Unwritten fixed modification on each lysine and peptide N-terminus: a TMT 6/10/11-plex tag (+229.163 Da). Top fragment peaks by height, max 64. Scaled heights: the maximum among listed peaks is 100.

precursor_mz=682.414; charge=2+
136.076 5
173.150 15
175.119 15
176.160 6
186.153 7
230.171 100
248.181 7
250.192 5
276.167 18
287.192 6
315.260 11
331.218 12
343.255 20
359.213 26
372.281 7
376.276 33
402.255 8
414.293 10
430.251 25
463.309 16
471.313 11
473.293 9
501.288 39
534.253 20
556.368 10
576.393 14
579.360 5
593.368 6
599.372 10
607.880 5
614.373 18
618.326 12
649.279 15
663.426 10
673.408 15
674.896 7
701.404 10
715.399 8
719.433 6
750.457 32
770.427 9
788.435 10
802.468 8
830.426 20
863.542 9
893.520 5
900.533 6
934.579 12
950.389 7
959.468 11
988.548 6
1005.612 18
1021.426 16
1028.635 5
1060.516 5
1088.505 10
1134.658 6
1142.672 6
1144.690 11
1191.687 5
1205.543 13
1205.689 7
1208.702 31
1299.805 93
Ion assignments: 376.28 is y1 +K, 463.31 is y2 +S, 576.39 is y3 +L, 663.43 is y4 +S, 750.46 is y5 +S, 863.54 is y6 +I, 934.58 is y7 +A, 1005.61 is y8 +A, 359.21 is b1 +E, 430.25 is b2 +A, 501.29 is b3 +A, 614.37 is b4 +I, 701.40 is b5 +S, 788.44 is b6 +S, 988.55 is b8 +LS, 770.43 is b6-H2O, 331.22 is a1, 402.26 is a2, 473.29 is a3, 673.41 is p-H2O²⁺, 230.17 is tag ion
Suggested sequence: EAAISSLSK
Probability: 99%
Mods: only the fixed ones
Formula: C54[13C]8H108N12[15N]2O19
Monoisotopic mass: 1362.8124 Da
Explained intensity: 46%
Bond coverage: 8 of 8
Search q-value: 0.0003
Neutral mass: 1362.813 Da
Order not fixed by the main ion series: none

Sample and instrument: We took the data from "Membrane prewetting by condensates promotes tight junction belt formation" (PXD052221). Biological source: Canis lupus familiaris. Conditions of this sample: strain: MDCK-II. Proteins were digested with trypsin. Acquisition was done on Orbitrap Fusion Lumos.